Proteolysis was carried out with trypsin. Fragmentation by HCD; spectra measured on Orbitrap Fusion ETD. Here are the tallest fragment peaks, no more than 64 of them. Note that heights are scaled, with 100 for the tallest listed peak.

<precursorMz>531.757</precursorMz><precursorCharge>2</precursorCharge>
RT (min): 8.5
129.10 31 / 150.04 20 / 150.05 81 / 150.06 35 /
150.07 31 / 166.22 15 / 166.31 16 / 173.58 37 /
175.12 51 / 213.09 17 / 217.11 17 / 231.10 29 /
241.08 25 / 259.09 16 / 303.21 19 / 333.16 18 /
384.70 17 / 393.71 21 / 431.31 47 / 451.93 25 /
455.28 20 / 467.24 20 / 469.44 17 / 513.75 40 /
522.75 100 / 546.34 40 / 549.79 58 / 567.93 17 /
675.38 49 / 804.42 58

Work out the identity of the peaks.
  175.12 y1 +R
  303.21 y2 +K
  431.31 y3 +K
  546.34 y4 +D
  675.38 y5 +E
  804.42 y6 +E
  467.24 y7²⁺ +E
  259.09 b2 +EE
  393.71 y6-H2O²⁺
  241.08 b2-H2O
  231.10 a2
  522.75 precursor-H2O²⁺

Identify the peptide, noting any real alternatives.
EEEEDKKR 0.99

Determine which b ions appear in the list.
b2.

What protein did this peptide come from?
Calreticulin (Calr, P14211), residues 369 to 376.

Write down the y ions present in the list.
y1, y2, y3, y4, y5, y6 and y7.

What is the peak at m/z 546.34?
At m/z 546.34: y4, corresponding to the last 4 residues (DKKR), charge 1+.